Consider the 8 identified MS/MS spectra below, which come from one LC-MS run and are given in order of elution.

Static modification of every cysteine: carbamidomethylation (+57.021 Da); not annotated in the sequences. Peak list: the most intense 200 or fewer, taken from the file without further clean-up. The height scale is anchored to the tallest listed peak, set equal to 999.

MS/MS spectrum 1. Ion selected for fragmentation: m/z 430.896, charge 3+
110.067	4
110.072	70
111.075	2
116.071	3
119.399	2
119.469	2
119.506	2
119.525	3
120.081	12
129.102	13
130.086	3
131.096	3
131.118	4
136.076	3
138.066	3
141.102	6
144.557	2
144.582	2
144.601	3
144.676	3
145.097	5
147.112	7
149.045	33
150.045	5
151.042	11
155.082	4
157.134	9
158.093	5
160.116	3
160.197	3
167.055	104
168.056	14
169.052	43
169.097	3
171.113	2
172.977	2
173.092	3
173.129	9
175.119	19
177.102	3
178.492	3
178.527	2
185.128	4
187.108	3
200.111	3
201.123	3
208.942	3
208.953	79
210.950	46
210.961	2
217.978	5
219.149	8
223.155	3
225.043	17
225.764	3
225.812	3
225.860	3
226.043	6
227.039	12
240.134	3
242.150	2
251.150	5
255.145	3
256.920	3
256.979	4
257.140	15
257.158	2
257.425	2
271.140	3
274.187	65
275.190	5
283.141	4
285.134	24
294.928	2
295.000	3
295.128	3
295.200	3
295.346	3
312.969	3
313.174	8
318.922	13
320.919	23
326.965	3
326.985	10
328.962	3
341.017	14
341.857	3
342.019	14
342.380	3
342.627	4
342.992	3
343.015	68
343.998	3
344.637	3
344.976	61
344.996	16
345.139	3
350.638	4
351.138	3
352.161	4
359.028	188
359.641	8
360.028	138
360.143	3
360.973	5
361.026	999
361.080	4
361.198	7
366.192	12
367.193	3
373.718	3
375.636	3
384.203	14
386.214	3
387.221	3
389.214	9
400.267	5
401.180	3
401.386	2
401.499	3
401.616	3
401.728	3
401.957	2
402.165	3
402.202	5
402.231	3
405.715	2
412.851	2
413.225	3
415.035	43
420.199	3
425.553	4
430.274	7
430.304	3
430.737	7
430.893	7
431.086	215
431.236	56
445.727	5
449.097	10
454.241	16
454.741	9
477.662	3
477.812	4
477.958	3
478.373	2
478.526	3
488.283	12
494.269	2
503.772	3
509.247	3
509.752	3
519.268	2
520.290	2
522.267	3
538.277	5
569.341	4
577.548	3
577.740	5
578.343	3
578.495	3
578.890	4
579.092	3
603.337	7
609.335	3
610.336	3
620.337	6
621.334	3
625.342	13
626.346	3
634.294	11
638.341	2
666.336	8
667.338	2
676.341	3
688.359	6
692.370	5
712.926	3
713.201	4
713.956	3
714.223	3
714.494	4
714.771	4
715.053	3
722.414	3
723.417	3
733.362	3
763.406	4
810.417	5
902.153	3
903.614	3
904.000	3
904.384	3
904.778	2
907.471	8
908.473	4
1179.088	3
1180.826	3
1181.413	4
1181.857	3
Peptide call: HFVPGQHVDVR
Confidence in the match: strong, 85%
Close rivals: none in contention
Ion assignments: [(110.072, "immonium H"), (111.075, "immonium H M+1"), (120.081, "immonium F"), (158.093, "y1-NH3"), (175.119, "y1"), (257.140, "a2"), (257.158, "y2-NH3"), (274.187, "y2"), (275.190, "y2 M+1"), (285.134, "b2"), (313.174, "y5^2"), (366.192, "b3-H2O"), (367.193, "b3-H2O M+1"), (384.203, "b3"), (389.214, "y3"), (402.202, "b7^2"), (405.715, "y7^2"), (430.893, "precursor^3"), (445.727, "y8-NH3^2"), (454.241, "y8^2"), (454.741, "y8^2 M+1"), (488.283, "y4"), (503.772, "y9^2"), (509.247, "b9^2"), (509.752, "b9^2 M+1"), (538.277, "b5"), (625.342, "y5"), (626.346, "y5 M+1"), (638.341, "a6"), (666.336, "b6"), (667.338, "b6 M+1"), (810.417, "y7"), (907.471, "y8"), (908.473, "y8 M+1")]

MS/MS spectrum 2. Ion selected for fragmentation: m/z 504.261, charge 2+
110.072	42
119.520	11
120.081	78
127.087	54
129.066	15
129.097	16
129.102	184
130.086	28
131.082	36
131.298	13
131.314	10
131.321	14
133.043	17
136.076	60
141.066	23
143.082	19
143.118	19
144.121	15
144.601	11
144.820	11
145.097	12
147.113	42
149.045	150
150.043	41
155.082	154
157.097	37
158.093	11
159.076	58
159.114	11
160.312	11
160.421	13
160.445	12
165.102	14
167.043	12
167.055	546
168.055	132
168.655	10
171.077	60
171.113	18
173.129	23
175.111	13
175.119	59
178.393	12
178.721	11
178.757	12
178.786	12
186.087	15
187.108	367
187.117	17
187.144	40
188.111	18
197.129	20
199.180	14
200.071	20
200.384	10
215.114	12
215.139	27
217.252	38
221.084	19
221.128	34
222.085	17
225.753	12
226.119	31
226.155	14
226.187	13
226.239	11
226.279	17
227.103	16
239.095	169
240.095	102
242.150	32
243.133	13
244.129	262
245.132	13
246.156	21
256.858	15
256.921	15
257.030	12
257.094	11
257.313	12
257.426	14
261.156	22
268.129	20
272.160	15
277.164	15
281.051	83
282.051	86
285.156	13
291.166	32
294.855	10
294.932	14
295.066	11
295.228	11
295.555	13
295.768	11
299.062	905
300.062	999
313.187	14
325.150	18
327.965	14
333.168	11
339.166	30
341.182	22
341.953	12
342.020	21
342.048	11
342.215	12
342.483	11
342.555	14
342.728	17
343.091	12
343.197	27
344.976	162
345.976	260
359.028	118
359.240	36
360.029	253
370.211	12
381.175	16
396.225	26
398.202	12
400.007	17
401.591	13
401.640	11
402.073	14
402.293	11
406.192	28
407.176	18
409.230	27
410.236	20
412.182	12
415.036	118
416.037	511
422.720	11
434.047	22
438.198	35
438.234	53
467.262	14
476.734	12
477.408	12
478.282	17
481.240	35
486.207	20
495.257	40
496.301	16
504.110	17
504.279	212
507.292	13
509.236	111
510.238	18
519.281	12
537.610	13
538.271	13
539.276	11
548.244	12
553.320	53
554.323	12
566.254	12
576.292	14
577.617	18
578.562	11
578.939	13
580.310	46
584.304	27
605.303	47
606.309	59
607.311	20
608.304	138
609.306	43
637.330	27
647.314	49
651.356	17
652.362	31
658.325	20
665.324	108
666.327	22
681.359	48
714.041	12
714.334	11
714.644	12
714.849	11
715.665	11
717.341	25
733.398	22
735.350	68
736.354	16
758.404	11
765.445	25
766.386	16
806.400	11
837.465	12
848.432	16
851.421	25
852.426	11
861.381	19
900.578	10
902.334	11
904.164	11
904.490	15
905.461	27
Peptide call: TGLESLDGSK via the M+1 peak
Confidence in the match: strong, 90%
Close rivals: none in contention
Ion assignments: [(129.102, "y1-H2O"), (130.086, "y1-NH3"), (131.082, "a2"), (141.066, "b2-H2O"), (147.113, "y1"), (159.076, "b2"), (272.160, "b3"), (291.166, "y3"), (406.192, "y4"), (519.281, "y5"), (606.309, "y6"), (607.311, "y6 M+1"), (717.341, "y7-H2O"), (735.350, "y7"), (736.354, "y7 M+1"), (848.432, "y8"), (905.461, "y9")]

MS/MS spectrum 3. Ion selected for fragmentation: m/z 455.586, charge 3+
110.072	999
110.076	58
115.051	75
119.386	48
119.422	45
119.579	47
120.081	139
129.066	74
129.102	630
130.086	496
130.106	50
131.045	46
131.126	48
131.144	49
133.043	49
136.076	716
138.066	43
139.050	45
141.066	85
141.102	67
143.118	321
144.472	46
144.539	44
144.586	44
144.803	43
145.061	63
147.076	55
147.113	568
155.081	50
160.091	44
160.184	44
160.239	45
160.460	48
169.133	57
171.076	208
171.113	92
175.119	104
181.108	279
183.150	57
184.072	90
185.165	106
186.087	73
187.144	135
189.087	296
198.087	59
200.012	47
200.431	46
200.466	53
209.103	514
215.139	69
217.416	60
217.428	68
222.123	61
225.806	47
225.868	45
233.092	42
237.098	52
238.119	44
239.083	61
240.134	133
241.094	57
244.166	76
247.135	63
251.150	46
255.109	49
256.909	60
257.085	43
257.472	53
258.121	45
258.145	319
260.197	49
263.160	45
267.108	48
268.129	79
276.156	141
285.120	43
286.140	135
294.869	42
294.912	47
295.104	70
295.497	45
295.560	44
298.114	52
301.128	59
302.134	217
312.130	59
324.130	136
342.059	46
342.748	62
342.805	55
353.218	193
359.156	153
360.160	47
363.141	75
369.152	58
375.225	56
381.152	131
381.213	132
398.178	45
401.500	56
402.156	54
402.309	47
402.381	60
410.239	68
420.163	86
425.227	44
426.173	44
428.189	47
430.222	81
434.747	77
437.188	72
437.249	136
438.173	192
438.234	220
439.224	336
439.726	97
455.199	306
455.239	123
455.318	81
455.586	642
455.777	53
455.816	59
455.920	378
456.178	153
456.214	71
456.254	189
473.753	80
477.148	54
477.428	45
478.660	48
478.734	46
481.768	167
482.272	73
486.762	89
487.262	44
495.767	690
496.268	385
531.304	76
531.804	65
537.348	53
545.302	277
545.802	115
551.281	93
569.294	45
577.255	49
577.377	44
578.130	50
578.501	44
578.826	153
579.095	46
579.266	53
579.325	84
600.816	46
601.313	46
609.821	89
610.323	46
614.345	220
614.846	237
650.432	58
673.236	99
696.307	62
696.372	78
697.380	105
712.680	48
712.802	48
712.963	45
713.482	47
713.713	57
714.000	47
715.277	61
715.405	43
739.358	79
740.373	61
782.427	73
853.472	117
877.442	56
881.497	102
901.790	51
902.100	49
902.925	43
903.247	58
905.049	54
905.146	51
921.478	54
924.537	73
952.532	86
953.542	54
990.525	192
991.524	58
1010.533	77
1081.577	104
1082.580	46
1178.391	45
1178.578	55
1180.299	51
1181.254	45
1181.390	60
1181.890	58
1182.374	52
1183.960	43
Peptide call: HAGARPWTLVEK
Confidence in the match: very strong, 99%
Close rivals: none in contention
Ion assignments: [(110.072, "immonium H"), (129.102, "y1-H2O"), (130.086, "y1-NH3"), (130.106, "y1-H2O M+1"), (147.113, "y1"), (181.108, "a2"), (209.103, "b2"), (247.135, "b5^2"), (258.145, "y2-H2O"), (276.156, "y2"), (375.225, "y3"), (430.222, "b8-H2O^2"), (439.224, "b8^2"), (439.726, "b8^2 M+1"), (455.586, "precursor^3"), (455.920, "precursor^3 M+1"), (456.254, "precursor^3 M+2"), (486.762, "b9-H2O^2"), (487.262, "b9-H2O^2 M+1"), (495.767, "b9^2"), (496.268, "b9^2 M+1"), (545.302, "b10^2"), (545.802, "b10^2 M+1"), (578.826, "y10^2"), (579.325, "y10^2 M+1"), (600.816, "b11-H2O^2"), (601.313, "b11-NH3^2"), (609.821, "b11^2"), (610.323, "b11^2 M+1"), (614.345, "y11^2"), (614.846, "y11^2 M+1"), (877.442, "b8"), (990.525, "b9"), (991.524, "b9 M+1")]

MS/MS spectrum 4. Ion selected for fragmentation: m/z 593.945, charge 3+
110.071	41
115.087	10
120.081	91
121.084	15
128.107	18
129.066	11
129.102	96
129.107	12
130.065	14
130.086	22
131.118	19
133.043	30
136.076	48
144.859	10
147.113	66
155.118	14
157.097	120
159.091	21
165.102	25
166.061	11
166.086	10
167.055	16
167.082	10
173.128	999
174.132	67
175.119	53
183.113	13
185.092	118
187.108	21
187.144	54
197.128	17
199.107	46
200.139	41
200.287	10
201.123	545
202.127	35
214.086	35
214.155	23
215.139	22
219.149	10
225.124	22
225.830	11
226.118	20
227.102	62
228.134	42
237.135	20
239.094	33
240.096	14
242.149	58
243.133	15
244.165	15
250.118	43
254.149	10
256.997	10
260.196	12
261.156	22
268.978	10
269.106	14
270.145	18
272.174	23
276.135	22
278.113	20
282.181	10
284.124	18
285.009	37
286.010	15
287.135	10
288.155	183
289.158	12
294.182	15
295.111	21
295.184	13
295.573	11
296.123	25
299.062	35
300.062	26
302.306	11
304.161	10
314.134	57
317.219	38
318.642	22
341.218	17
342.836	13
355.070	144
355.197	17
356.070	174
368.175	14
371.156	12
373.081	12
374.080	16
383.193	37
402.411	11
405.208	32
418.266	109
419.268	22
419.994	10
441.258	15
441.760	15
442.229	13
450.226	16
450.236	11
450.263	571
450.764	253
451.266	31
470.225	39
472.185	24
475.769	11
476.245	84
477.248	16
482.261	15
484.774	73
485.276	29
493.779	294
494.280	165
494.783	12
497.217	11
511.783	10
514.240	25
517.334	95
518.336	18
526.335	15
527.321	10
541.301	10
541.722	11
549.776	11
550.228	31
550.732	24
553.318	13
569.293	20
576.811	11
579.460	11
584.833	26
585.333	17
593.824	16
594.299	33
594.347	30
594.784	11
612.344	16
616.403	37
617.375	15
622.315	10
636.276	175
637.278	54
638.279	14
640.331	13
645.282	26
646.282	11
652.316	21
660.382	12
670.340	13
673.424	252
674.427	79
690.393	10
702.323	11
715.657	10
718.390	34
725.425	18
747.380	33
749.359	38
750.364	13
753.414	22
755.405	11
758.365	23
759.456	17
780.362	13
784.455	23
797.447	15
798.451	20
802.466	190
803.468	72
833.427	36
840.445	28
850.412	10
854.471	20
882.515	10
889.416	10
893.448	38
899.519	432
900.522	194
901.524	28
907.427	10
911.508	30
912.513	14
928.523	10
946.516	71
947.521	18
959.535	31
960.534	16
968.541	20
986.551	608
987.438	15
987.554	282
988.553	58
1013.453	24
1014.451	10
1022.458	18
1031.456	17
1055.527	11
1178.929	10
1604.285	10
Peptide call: NYVHMLN[Deamidated]GTLCATER
Confidence in the match: strong, 90%
Close rivals: none in contention
Ion assignments: [(110.071, "immonium H"), (133.043, "immonium C(cam)"), (136.076, "immonium Y"), (175.119, "y1"), (250.118, "a2"), (278.113, "b2"), (287.135, "y2-NH3"), (304.161, "y2"), (318.642, "y5^2"), (405.208, "y3"), (476.245, "y4"), (477.248, "y4 M+1"), (497.217, "b4-NH3"), (514.240, "b4"), (636.276, "y5"), (637.278, "y5 M+1"), (638.279, "y5 M+2"), (645.282, "b5"), (646.282, "b5 M+1"), (702.323, "y12^2"), (749.359, "y6"), (750.364, "y6 M+1"), (758.365, "b6"), (850.412, "y7"), (889.416, "y8-H2O"), (907.427, "y8"), (1013.453, "b9-H2O"), (1014.451, "b9-H2O M+1"), (1022.458, "y9"), (1031.456, "b9")]

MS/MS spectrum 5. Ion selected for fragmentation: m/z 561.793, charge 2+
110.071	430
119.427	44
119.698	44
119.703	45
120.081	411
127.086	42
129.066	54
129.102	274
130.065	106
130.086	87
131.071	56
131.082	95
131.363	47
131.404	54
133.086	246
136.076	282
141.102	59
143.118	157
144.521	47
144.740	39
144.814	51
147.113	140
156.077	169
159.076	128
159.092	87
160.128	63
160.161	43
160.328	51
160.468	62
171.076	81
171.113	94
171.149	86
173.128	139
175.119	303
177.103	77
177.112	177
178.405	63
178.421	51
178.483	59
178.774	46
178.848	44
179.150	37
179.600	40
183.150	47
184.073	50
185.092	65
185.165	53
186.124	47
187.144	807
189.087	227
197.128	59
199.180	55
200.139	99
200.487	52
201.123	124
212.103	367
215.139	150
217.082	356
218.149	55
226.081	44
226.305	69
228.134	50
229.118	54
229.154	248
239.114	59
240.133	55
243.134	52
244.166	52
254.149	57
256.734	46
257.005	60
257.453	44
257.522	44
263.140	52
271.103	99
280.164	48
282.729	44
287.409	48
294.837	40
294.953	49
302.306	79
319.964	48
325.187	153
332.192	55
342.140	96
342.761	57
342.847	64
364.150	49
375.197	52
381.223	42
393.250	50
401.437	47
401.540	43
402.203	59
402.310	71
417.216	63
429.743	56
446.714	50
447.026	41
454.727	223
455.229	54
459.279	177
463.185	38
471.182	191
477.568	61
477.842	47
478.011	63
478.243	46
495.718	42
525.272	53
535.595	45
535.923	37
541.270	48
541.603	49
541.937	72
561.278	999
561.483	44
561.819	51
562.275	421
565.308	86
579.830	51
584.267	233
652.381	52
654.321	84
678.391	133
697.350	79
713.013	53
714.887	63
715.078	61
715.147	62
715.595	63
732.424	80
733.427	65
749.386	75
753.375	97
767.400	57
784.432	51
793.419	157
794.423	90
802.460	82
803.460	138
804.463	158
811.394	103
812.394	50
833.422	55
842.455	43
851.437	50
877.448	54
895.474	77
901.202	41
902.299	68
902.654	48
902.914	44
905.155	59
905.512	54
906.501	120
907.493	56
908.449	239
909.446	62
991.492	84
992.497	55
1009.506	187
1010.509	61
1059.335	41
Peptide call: TIPNILEADH
Confidence in the match: very strong, 99%
Close rivals: none in contention
Ion assignments: [(110.071, "immonium H"), (156.077, "y1"), (187.144, "a2"), (197.128, "b2-H2O"), (215.139, "b2"), (271.103, "y2"), (325.187, "int(IPN)"), (342.140, "y3"), (454.727, "y8^2"), (455.229, "y8^2 M+1"), (471.182, "y4"), (584.267, "y5"), (697.350, "y6"), (811.394, "y7"), (812.394, "y7 M+1"), (908.449, "y8"), (909.446, "y8 M+1")]

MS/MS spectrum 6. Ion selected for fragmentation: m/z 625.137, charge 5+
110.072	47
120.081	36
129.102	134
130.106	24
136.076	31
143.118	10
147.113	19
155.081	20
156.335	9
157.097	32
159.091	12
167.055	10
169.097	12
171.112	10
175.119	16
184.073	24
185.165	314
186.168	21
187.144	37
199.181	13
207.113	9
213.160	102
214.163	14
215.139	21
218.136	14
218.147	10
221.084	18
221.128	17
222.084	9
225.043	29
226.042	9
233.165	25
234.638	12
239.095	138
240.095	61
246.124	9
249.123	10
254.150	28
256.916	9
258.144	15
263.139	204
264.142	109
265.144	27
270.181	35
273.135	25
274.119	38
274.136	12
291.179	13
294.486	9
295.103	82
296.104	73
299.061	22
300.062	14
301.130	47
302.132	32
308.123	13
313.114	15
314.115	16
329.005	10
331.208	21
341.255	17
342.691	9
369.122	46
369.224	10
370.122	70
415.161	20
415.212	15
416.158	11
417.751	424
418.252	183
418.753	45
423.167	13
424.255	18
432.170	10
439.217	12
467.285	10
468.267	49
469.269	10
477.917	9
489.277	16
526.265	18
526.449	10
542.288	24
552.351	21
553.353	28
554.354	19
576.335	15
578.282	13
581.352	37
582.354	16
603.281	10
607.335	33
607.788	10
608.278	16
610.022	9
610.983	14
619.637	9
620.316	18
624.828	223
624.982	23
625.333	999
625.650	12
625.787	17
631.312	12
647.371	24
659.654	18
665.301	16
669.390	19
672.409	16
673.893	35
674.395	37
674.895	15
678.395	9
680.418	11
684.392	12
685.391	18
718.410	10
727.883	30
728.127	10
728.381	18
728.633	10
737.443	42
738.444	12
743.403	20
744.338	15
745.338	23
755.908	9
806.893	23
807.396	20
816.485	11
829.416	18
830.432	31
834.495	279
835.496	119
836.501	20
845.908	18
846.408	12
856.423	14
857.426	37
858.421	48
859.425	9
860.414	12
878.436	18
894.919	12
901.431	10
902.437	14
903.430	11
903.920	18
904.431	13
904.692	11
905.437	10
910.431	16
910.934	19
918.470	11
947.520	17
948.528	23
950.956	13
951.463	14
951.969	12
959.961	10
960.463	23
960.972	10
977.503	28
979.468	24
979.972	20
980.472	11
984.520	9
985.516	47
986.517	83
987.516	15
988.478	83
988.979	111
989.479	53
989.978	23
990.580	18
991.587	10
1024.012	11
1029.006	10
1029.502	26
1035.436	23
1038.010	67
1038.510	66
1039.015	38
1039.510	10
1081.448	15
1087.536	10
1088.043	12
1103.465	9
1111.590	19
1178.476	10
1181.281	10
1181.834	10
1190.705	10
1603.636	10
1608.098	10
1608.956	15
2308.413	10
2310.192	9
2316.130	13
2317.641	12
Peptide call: LVGVEAGGHGVDSDKHSATLSLGVPGVLHGVR via the M+1 peak
Confidence in the match: strong, 90%
Close rivals: none in contention
Ion assignments: [(110.072, "immonium H"), (175.119, "y1"), (185.165, "a2"), (186.168, "a2 M+1"), (213.160, "b2"), (214.163, "b2 M+1"), (234.638, "y4^2"), (254.150, "int(GVP)"), (258.144, "int(SLG)"), (270.181, "b3"), (291.179, "y5^2"), (302.132, "int(VDS)"), (331.208, "y3"), (369.224, "y7^2"), (417.751, "y8^2"), (418.252, "y8^2 M+1"), (418.753, "y8^2 M+2"), (467.285, "y9^2"), (468.267, "y4"), (469.269, "y4 M+1"), (581.352, "y5"), (582.354, "y5 M+1"), (610.022, "y18^3"), (680.418, "y6"), (737.443, "y7"), (738.444, "y7 M+1"), (834.495, "y8"), (835.496, "y8 M+1"), (836.501, "y8 M+2"), (990.580, "y10"), (991.587, "y10 M+1"), (1190.705, "y12")]

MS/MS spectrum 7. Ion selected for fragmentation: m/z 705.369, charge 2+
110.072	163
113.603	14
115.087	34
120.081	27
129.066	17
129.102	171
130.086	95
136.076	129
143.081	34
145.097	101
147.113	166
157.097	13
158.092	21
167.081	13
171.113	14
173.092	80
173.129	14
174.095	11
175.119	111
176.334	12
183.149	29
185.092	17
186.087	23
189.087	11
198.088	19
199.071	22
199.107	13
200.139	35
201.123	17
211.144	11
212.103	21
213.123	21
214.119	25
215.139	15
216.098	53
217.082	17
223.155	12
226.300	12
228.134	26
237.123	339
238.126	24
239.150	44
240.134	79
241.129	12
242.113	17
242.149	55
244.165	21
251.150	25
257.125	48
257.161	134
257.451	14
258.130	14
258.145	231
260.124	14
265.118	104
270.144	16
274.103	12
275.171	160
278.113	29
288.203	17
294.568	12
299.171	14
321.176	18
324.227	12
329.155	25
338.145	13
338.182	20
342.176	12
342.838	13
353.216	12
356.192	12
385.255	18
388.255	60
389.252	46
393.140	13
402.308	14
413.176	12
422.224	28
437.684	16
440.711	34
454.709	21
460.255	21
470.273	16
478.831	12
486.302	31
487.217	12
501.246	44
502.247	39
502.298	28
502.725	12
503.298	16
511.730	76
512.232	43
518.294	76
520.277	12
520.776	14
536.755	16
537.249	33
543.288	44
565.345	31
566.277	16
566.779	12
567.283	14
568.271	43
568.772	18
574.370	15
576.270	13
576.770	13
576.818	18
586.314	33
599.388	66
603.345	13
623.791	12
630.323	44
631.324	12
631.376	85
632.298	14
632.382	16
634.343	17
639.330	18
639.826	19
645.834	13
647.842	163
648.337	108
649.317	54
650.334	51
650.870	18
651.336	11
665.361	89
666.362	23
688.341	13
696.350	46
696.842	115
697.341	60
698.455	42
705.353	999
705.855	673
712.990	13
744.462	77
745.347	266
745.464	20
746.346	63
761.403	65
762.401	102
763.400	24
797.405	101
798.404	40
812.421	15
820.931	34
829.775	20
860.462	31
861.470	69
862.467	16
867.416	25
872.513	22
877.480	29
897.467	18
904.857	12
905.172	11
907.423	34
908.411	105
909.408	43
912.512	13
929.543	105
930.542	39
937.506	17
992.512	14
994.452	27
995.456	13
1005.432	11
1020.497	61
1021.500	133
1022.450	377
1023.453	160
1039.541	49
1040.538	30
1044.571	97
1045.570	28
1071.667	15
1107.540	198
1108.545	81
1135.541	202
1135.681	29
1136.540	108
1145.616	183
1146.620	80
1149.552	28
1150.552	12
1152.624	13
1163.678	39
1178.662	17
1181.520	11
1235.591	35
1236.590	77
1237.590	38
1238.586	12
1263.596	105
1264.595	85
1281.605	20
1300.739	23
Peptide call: TYTN[Deamidated]GQLLETIR
Confidence in the match: very strong, 99%
Close rivals: none in contention
Ion assignments: [(136.076, "immonium Y"), (158.092, "y1-NH3"), (175.119, "y1"), (237.123, "a2"), (238.126, "a2 M+1"), (265.118, "b2"), (274.103, "int(TN[Deamidated]G)"), (288.203, "y2"), (299.171, "int(GQL)"), (389.252, "y3"), (518.294, "y4"), (631.376, "y5"), (632.382, "y5 M+1"), (645.834, "y11-H2O^2"), (744.462, "y6"), (745.464, "y6 M+1"), (872.513, "y7"), (912.512, "y8-NH3"), (929.543, "y8"), (930.542, "y8 M+1"), (1044.571, "y9"), (1045.570, "y9 M+1"), (1145.616, "y10"), (1146.620, "y10 M+1")]

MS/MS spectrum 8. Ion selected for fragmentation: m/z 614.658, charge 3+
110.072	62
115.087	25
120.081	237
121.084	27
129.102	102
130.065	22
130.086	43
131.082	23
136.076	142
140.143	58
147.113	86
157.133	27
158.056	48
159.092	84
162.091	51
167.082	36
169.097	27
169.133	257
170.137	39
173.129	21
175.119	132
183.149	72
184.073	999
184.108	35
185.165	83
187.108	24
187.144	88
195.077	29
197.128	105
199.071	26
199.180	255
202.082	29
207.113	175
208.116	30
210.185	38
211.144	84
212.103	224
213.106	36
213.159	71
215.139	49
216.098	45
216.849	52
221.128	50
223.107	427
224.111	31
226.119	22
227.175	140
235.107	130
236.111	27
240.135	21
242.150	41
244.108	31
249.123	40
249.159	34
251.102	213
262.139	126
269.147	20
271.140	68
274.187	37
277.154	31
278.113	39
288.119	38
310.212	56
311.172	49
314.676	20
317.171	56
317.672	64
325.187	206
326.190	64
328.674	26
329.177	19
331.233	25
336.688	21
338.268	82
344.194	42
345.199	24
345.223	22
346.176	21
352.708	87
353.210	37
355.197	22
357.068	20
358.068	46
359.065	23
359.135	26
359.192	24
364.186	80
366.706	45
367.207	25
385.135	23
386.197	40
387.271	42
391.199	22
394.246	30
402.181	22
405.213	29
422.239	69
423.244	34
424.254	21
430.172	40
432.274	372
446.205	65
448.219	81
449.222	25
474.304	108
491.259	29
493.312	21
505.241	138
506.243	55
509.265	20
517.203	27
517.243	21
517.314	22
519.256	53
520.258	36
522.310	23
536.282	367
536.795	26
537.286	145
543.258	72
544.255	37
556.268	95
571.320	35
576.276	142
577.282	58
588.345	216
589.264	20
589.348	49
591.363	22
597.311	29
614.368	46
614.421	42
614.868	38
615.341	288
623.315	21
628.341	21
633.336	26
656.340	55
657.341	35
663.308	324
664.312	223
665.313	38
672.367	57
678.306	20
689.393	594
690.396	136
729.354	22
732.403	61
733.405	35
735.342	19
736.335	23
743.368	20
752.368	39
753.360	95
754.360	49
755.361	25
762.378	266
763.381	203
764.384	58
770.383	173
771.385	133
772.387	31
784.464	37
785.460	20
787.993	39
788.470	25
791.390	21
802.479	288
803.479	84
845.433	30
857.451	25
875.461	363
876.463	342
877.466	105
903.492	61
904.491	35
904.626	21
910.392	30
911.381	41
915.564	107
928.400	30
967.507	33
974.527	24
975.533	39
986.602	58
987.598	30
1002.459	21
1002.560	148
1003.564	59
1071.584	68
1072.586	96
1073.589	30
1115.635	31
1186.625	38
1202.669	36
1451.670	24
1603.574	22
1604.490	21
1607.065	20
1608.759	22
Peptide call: FSPNPLNPVIVSAGWDK via the M+1 peak
Confidence in the match: very strong, 99%
Close rivals: none in contention
Ion assignments: [(120.081, "immonium F"), (121.084, "immonium F M+1"), (129.102, "y1-H2O"), (130.086, "y1-NH3"), (147.113, "y1"), (159.092, "immonium W"), (207.113, "a2"), (208.116, "a2 M+1"), (216.098, "y3-NH3^2"), (235.107, "b2"), (236.111, "b2 M+1"), (262.139, "y2"), (310.212, "int(PVI)"), (311.172, "int(NPV)"), (325.187, "int(NPL)"), (326.190, "int(NPL) M+1"), (359.135, "int(GWD)"), (422.239, "int(PNPL)"), (423.244, "int(PNPL) M+1"), (424.254, "int(LNPV)"), (430.172, "int(AGWD)"), (446.205, "b4"), (448.219, "y3"), (449.222, "y3 M+1"), (505.241, "y4"), (506.243, "y4 M+1"), (536.282, "int(PNPLN)"), (537.286, "int(PNPLN) M+1"), (543.258, "b5"), (576.276, "y5"), (577.282, "y5 M+1"), (628.341, "a6"), (633.336, "int(PNPLNP)"), (656.340, "b6"), (657.341, "b6 M+1"), (663.308, "y6"), (664.312, "y6 M+1"), (665.313, "y6 M+2"), (752.368, "b7-H2O"), (753.360, "b7-NH3"), (754.360, "b7-NH3 M+1"), (755.361, "b7-NH3 M+2"), (762.378, "y7"), (763.381, "y7 M+1"), (764.384, "y7 M+2"), (770.383, "b7"), (771.385, "b7 M+1"), (772.387, "b7 M+2"), (857.451, "y8-H2O"), (875.461, "y8"), (876.463, "y8 M+1"), (877.466, "y8 M+2"), (974.527, "y9"), (975.533, "y9 M+1"), (1071.584, "y10"), (1072.586, "y10 M+1"), (1073.589, "y10 M+2")]

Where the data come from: Derived from Phaffia rhodozyma. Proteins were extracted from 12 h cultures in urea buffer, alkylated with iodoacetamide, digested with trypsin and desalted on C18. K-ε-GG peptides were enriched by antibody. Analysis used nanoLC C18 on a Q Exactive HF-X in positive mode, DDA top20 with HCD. The sample: strain: CBS 6938; genotype: wild type; material: cells; time: 12 h culture; extract: K-ε-GG ubiquitin remnant peptide enrichment. The protease used was trypsin. MS/MS on Q Exactive HF-X, fragmentation by HCD.